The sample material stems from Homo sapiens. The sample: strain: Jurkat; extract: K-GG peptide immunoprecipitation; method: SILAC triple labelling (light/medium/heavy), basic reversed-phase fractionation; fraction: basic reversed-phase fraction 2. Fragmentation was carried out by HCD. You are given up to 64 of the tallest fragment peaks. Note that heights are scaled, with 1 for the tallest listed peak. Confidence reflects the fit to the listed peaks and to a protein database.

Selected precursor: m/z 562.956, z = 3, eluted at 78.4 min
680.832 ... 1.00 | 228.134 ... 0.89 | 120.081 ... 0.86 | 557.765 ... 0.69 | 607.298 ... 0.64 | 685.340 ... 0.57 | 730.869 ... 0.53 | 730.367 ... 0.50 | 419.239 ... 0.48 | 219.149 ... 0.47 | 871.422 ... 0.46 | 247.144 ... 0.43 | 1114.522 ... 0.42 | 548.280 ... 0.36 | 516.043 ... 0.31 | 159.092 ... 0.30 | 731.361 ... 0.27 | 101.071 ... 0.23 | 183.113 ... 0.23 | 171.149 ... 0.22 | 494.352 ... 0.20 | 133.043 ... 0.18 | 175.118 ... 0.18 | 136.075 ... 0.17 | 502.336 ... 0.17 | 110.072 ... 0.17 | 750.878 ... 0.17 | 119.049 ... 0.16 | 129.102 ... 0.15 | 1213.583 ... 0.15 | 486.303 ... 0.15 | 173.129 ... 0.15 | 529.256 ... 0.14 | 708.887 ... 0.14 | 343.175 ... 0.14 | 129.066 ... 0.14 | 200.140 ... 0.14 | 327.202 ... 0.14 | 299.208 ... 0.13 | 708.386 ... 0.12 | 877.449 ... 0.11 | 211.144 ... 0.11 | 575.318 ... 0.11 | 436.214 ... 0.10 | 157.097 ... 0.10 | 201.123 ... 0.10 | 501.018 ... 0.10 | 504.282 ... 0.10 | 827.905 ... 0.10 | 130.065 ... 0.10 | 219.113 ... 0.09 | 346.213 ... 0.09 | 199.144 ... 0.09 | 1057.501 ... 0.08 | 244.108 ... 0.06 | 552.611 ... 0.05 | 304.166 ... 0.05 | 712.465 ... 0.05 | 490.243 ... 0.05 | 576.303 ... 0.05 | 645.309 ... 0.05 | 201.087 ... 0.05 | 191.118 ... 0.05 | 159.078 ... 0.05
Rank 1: AGVVFVGWWHEPFR (secure)
Modified residues: none; Molecular formula: C84H111N21O17; Theoretical neutral mass: 1685.8467 Da; Bond coverage: 11 of 13; From protein: Acylamino-acid-releasing enzyme (APEH, P13798); Position in protein: 256-269; Measured neutral mass: 1685.846 Da
Ion assignments: 101.071 [a2] | 110.072 [Imm-H] | 120.081 [Imm-F] | 129.066 [b2] | 129.102 [int GV-CO] | 157.097 [int GV] | 159.092 [Imm-W] | 171.149 [int VV-CO] | 175.118 [y1] | 199.144 [int VV] | 200.140 [a3] | 219.149 [int VF-CO] | 228.134 [b3] | 244.108 [int GW] | 247.144 [int VF] | 299.208 [a4] | 304.166 [int FVG] | 327.202 [b4] | 343.175 [y5++] | 346.213 [int VVF] | 419.239 [y3] | 436.214 [y6++] | 490.243 [int FVGW] | 529.256 [y7++] | 548.280 [y4] | 557.765 [y8++] | 607.298 [y9++] | 680.832 [y10++] | 685.340 [y5] | 730.367 [y11++] | 730.869 [y11++ 13C] | 871.422 [y6] | 1057.501 [y7] | 1114.522 [y8] | 1213.583 [y9]